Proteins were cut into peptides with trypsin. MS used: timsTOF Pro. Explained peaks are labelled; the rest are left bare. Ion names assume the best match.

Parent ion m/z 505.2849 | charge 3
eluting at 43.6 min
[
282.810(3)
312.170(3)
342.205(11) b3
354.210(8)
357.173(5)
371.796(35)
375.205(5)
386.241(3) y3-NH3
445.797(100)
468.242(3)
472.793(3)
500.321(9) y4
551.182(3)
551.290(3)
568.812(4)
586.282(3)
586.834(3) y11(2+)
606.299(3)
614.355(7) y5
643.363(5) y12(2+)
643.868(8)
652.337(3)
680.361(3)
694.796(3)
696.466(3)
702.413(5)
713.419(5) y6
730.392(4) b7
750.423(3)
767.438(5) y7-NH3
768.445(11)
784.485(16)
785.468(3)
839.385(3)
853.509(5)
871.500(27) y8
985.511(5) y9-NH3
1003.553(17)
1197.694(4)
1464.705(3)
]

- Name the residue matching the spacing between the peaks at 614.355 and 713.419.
  The spacing comes out at 99.064. That corresponds to valine (V), residue mass 99.068.

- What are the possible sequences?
  DLLAVMSAVNPQKK
ID confidence: firm, 99%

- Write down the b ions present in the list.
  b3 and b7.

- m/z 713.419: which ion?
  The ion y6 accounts for m/z 713.419: the last 6 residues (VNPQKK), charge 1+.

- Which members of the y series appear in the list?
  y4, y5, y6, y8, y11 and y12.

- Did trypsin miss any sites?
  1, after K13.